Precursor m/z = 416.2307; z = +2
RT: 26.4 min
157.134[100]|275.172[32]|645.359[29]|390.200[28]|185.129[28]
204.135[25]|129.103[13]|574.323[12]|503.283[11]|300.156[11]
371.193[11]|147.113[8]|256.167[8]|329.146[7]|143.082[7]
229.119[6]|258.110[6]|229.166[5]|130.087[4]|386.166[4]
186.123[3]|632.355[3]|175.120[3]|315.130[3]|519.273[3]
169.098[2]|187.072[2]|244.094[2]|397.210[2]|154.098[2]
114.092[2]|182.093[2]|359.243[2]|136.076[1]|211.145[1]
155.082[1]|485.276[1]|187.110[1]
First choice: QAIC[Carbamidomethyl]ALR
P(correct): 0.45
Close rivals: QALC[Carbamidomethyl]ALR, probability 0.45
Measured neutral mass: 830.447 Da
Ions assigned for the first candidate:
175.120: y1
359.243: y3
519.273: y4
632.355: y5
182.093: b2-H2O
Probable co-eluting peptide: AIAAIDAGK, charge 2, m/z 415.24; its peaks: y1 147.113, b2 185.129, y2 204.135, b3 256.167, y3 275.172, y4 390.200, y5 503.283, y6 574.323, y7 645.359

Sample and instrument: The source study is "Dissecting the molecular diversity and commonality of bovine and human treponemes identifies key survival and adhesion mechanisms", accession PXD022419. Cleaved with trypsin. The mass spectrometer used for acquisition was Q Exactive.